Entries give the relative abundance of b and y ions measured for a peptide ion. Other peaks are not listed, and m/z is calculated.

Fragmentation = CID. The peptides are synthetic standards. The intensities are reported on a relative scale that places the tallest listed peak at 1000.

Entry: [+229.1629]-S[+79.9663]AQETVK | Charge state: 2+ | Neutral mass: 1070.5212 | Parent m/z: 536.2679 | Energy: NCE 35
m/z;relative abundance;ion
238.639;170;y(4)(2+)
246.181;400;y(2)
338.187;70;y(6)(2+)
347.229;730;y(3)
397.169;400;b(1)
468.206;340;b(2)
476.271;730;y(4)
596.264;710;b(3)
604.330;140;y(5)
675.367;460;y(6)
725.307;1000;b(4)
826.355;370;b(5)
925.423;340;b(6)

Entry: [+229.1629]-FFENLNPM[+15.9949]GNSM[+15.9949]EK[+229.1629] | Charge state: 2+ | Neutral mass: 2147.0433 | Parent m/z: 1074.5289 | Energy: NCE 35
m/z;relative abundance;ion
376.276;120;y(1)
377.239;70;b(1)
505.318;40;y(2)
524.307;60;b(2)
652.354;40;y(3)
653.350;200;b(3)
739.386;60;y(4)
767.393;200;b(4)
853.429;60;y(5)
880.477;380;b(5)
886.413;10;y(13)(2+)
910.450;100;y(6)
994.520;1000;b(6)
1057.486;70;y(7)
1091.572;200;b(7)
1154.538;400;y(8)
1238.608;50;b(8)
1268.581;160;y(9)
1295.629;30;b(9)
1381.665;50;y(10)
1409.672;40;b(10)
1495.708;70;y(11)
1496.704;70;b(11)
1624.751;20;y(12)
1643.740;20;b(12)
1771.819;40;y(13)
1772.782;70;b(13)

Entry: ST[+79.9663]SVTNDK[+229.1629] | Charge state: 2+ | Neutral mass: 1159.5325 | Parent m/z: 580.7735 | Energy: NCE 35
m/z;relative abundance;ion
269.053;50;b(2)
353.700;20;y(4)(2+)
356.085;30;b(3)
376.276;330;y(1)
403.234;20;y(5)(2+)
446.750;70;y(6)(2+)
455.154;170;b(4)
491.303;390;y(2)
537.258;170;y(7)(2+)
556.201;160;b(5)
605.346;370;y(3)
670.244;110;b(6)
706.393;1000;y(4)
785.271;90;b(7)
805.462;110;y(5)
892.494;100;y(6)

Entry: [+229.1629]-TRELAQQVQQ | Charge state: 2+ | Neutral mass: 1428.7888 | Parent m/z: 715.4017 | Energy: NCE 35
m/z;relative abundance;ion
275.135;30;y(2)
331.218;10;b(1)
464.774;40;b(6)(2+)
487.319;40;b(2)
502.262;10;y(4)
528.804;270;b(7)(2+)
578.338;300;b(8)(2+)
616.362;70;b(3)
630.321;20;y(5)
642.367;1000;b(9)(2+)
701.358;50;y(6)
729.446;20;b(4)
800.483;50;b(5)
814.442;10;y(7)
928.541;60;b(6)
943.484;20;y(8)
1056.600;70;b(7)
1155.668;160;b(8)
1283.727;70;b(9)

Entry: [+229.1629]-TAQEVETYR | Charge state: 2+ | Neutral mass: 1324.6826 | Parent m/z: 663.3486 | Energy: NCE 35
m/z;relative abundance;ion
331.218;240;b(1)
338.182;60;y(2)
402.255;220;b(2)
439.230;680;y(3)
530.314;480;b(3)
568.273;130;y(4)
667.341;340;y(5)
758.425;510;b(5)
796.384;160;y(6)
887.467;1000;b(6)
924.442;180;y(7)
988.515;390;b(7)
995.479;460;y(8)
1151.578;200;b(8)

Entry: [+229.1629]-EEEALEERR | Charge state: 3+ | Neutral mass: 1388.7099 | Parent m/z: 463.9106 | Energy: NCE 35
m/z;relative abundance;ion
166.114;360;y(2)(2+)
175.119;170;y(1)
230.635;390;y(3)(2+)
295.156;40;y(4)(2+)
331.220;70;y(2)
351.698;40;y(5)(2+)
359.213;70;b(1)
387.217;810;y(6)(2+)
451.738;220;y(7)(2+)
488.255;170;b(2)
516.259;90;y(8)(2+)
589.305;90;y(4)
608.306;390;b(8)(2+)
617.298;1000;b(3)
688.335;280;b(4)
702.389;20;y(5)
801.419;70;b(5)
930.462;140;b(6)
1059.504;170;b(7)

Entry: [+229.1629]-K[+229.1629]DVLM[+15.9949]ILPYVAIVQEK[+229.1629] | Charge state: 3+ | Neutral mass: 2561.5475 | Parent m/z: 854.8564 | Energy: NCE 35
m/z;relative abundance;ion
351.731;60;b(2)(2+)
376.276;80;y(1)
401.265;20;b(3)(2+)
457.807;50;b(4)(2+)
458.787;20;y(6)(2+)
505.318;110;y(2)
531.325;180;b(5)(2+)
587.428;330;b(1)
589.853;20;y(8)(2+)
633.377;220;y(3)
638.379;60;y(9)(2+)
644.409;1000;b(7)(2+)
692.936;40;b(8)(2+)
694.921;10;y(10)(2+)
702.455;20;b(2)
732.445;390;y(4)
774.467;200;b(9)(2+)
801.523;20;b(3)
824.001;300;b(10)(2+)
824.981;50;y(12)(2+)
859.520;250;b(11)(2+)
914.608;30;b(4)
916.062;190;b(12)(2+)
916.567;450;y(6)
965.596;170;b(13)(2+)
1015.635;70;y(7)
1029.625;120;b(14)(2+)
1061.643;30;b(5)
1094.147;110;b(15)(2+)
1174.727;50;b(6)
1178.698;20;y(8)
1275.751;430;y(9)
1287.811;180;b(7)
1388.835;20;y(10)

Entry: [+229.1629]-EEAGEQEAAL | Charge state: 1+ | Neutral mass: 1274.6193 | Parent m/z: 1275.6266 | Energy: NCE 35
m/z;relative abundance;ion
359.213;30;b(1)
488.255;120;b(2)
531.277;20;y(5)
559.292;110;b(3)
616.314;110;b(4)
717.341;70;y(7)
745.357;410;b(5)
873.415;380;b(6)
1002.458;790;b(7)
1073.495;930;b(8)
1144.532;1000;b(9)

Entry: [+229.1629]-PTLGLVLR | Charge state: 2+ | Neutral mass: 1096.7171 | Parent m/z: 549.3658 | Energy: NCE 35
m/z;relative abundance;ion
175.119;220;y(1)
288.203;40;y(2)
387.271;30;y(3)
428.271;140;b(2)
500.355;40;y(4)
541.355;110;b(3)
557.377;190;y(5)
598.376;260;b(4)
670.461;140;y(6)
711.460;700;b(5)
771.509;130;y(7)
810.529;1000;b(6)
923.613;480;b(7)

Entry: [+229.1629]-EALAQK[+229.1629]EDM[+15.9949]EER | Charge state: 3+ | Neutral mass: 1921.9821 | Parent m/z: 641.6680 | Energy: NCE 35
m/z;relative abundance;ion
304.162;83;y(2)
550.347;83;b(6)(2+)
580.240;167;y(4)
614.371;250;b(4)
672.382;1000;b(8)(2+)
810.421;167;b(10)(2+)
874.943;250;b(11)(2+)